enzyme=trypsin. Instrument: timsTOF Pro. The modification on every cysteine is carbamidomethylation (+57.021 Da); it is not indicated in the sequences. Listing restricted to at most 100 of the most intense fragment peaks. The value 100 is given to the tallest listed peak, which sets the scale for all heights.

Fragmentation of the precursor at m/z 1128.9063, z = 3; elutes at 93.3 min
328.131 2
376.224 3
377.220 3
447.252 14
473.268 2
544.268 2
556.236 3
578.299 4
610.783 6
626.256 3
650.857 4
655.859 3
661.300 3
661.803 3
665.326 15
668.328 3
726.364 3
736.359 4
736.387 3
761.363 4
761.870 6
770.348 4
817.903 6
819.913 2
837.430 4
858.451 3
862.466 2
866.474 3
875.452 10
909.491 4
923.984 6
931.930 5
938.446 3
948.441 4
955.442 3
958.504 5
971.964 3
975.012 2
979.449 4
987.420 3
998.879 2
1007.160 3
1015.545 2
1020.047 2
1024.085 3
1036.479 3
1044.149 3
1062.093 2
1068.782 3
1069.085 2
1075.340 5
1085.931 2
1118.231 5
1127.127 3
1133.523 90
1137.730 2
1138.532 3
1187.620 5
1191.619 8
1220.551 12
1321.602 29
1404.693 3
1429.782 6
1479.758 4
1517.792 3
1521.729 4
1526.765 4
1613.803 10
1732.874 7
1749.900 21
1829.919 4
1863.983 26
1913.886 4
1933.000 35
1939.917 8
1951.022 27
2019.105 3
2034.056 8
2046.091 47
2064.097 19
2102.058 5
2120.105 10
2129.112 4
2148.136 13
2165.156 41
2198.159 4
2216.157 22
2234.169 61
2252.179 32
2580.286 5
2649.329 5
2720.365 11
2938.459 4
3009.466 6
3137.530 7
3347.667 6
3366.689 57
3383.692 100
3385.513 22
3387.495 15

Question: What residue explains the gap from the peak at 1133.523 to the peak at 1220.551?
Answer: The distance between the peaks is 87.028, which fits the residue mass of serine (S), 87.032.

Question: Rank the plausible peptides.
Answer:
- LDSLERPFAVSITSYALSLTSPGGDAASMAQTK - firm

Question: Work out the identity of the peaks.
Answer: y3 (376.224) | y4 (447.252) | y5 (578.299) | y6 (665.326) | y7 (736.359) | y10 (979.449) | y11 (1036.479) | y12 (1133.523) | y13 (1220.551) | y13(2+) (610.783) | y14 (1321.602) | y14(2+) (661.300) | y16 (1521.729) | y16(2+) (761.363) | y17(2+) (817.903) | b8 (958.504) | b13 (1429.782) | b17 (1863.983) | b18 (1951.022) | b19 (2064.097) | b20 (2165.156) | b21 (2252.179) | b26 (2649.329) | b27 (2720.365) | b29 (2938.459) | b30 (3009.466) | b31 (3137.530) | y30-NH3(2+) (1526.765) | b12-H2O(2+) (655.859) | b16-H2O (1732.874) | b17-NH3(2+) (923.984) | b18-H2O (1933.000) | b19-H2O (2046.091) | b20-NH3 (2148.136) | b21-H2O (2234.169) | y14(2+) 13C (661.803) | y16(2+) 13C (761.870)

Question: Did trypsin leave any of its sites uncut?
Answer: None were missed.

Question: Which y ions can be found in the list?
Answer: y3, y4, y5, y6, y7, y10, y11, y12, y13, y14, y16 and y17.